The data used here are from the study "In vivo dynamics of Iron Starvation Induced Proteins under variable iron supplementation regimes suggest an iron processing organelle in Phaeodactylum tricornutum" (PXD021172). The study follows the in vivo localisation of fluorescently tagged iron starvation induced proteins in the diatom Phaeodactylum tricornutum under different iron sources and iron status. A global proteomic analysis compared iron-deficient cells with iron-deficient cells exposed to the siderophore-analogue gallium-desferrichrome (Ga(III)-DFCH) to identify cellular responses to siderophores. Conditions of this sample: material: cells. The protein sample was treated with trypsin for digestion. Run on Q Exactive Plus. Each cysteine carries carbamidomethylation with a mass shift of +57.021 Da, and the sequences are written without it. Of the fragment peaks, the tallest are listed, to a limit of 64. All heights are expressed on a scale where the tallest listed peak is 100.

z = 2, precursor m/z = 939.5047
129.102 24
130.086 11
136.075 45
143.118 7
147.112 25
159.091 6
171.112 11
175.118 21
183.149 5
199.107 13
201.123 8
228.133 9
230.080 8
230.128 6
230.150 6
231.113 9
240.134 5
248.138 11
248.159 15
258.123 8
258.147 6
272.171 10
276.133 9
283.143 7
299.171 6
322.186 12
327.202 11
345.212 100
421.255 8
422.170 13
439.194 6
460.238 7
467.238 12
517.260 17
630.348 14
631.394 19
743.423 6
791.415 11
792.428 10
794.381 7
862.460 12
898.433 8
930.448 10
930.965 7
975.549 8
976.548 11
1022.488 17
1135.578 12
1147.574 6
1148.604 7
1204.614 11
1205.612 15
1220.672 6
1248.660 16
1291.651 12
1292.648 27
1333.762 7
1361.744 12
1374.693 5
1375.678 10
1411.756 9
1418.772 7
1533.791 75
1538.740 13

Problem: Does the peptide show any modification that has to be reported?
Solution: No, there is none to report.

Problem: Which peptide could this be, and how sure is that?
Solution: YFRPTEVELLLGDPTK 99%

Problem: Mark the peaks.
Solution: 147.11 y1 +K; 248.16 y2 +T; 345.21 y3 +P; 460.24 y4 +D; 517.26 y5 +G; 630.35 y6 +L; 743.42 y7 +L; 1411.76 y13; 467.24 b3 +YFR; 794.38 b6 +PTE; 1022.49 b8 +VE; 1135.58 b9 +L; 1248.66 b10 +L; 1361.74 b11 +L; 1418.77 b12 +G; 1533.79 b13 +D; 129.10 y1-H2O; 130.09 y1-NH3; 230.15 y2-H2O; 327.20 y3-H2O; 283.14 a2; 143.12 int LG-CO; 171.11 int LG; 199.11 int PT; 136.08 imm Y
Likely also present: QFYM[+15.9949]SGGDLACPIVFR [z=2] - 175.12 y1; 276.13 b2; 322.19 y2; 421.26 y3; 439.19 b3; 631.39 y5; 862.46 y7; 1204.61 y11; 1291.65 y12